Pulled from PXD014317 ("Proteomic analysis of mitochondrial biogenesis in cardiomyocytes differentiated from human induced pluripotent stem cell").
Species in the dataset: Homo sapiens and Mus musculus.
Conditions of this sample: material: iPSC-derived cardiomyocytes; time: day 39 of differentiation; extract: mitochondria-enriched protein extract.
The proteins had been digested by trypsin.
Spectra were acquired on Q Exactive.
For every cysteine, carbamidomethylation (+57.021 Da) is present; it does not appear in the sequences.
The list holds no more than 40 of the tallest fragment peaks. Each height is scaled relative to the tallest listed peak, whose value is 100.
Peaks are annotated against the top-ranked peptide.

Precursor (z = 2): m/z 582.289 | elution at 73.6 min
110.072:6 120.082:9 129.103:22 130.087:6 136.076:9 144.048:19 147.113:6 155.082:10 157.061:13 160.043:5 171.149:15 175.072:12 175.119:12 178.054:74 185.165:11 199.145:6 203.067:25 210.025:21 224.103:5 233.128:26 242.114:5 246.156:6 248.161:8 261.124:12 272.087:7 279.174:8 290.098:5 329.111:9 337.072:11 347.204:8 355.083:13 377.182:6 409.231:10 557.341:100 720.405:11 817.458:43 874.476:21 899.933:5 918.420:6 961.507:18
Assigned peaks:
175.12: y(1) +R
246.16: y(2) +A
347.20: y(3) +T
557.34: y(5) +PL
279.17: y(5)++
720.41: y(6) +Y
817.46: y(7) +P
409.23: y(7)++
874.48: y(8) +G
961.51: y(9) +S
203.07: b(2) +SD
290.10: b(3) +S
918.42: b(9)
272.09: b(3)-H2O
329.11: b(4)-H2O
175.07: a(2)
155.08: int GP
224.10: int SGP-H2O
233.13: int PY-CO
242.11: int SGP
261.12: int PY
136.08: imm(Y)
Best hit: SDSGPYPLTAR
Reliability: 99%
PTMs: none
Formula: C50H78N14O18
Calculated monoisotopic mass: 1162.5619 Da
Intensity explained: 59%
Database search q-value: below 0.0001
Neutral mass: 1162.563 Da
Residues the ladder does not order: S1-D2, P7-L8